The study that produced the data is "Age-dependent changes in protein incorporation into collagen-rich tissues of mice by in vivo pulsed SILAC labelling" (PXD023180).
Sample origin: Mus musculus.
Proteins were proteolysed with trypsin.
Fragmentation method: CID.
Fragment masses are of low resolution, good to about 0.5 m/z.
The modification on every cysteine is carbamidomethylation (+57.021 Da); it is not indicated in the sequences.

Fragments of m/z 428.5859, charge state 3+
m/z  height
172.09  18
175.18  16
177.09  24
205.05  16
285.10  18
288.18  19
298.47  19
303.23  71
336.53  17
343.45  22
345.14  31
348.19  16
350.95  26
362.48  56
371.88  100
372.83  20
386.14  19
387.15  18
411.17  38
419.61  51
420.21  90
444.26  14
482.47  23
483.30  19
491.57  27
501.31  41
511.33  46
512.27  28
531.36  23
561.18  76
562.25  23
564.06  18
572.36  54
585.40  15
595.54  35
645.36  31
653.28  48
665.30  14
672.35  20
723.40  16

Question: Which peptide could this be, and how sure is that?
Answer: LRVLLQEEGAR
Conf.: 99%
Other possibilities: none

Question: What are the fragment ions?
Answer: [(561.18, "y5"), (303.23, "y3"), (362.48, "b6++"), (595.54, "b5"), (345.14, "y6++"), (491.57, "b8++"), (562.25, "y5 isotope"), (482.47, "b4"), (298.47, "b5++"), (723.40, "b6"), (175.18, "y1")]

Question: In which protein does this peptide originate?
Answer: Desmoplakin (Dsp, E9Q557), residues 1186 to 1196.

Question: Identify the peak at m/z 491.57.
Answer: m/z 491.57: b8++, the first 8 residues (LRVLLQEE), charge 2+.